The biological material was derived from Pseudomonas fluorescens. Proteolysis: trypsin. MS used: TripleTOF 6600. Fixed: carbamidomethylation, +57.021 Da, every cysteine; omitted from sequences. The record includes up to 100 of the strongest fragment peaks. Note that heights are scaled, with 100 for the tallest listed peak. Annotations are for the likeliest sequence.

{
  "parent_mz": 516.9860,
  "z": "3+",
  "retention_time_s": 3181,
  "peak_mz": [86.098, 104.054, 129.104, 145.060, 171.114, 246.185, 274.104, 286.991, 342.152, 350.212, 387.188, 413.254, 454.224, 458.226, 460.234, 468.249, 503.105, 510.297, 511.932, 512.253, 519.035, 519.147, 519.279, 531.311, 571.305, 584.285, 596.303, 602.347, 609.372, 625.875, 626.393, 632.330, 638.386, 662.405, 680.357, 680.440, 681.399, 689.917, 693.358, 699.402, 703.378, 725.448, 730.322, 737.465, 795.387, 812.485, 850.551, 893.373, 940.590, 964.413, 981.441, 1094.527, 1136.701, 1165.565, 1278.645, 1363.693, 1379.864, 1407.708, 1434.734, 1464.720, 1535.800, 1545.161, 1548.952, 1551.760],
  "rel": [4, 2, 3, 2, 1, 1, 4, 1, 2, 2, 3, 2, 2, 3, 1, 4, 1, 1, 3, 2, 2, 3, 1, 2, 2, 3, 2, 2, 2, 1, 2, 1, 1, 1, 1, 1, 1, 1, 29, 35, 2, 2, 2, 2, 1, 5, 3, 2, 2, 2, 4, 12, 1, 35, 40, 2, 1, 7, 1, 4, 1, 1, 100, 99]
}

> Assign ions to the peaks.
{"L/I immonium": 86.098, "y1-18": 129.104, "b2": 171.114, "y2": 246.185, "y7(2+)": 350.212, "b4": 413.254, "b5": 510.297, "y5": 531.311, "y6": 602.347, "b6": 609.372, "y12(2+)": 625.875, "y7-18": 681.399, "y13(2+)": 689.917, "y7": 699.402, "y14(2+)": 725.448, "b7": 737.465, "y8": 812.485, "b8": 850.551, "y9": 940.590, "y11": 1136.701, "parent": 1548.952}

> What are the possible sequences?
1. VAKNPVKLPAGVEVK (prob. 99%)

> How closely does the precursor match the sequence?
Error in ppm: -2.4 (calculated m/z 516.9872).

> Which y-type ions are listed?
y2, y5, y6, y7, y8, y9, y11, y12, y13 and y14.

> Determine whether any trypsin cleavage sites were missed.
Yes, 2: after K3 and K7.

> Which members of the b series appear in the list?
b2, b4, b5, b6, b7 and b8.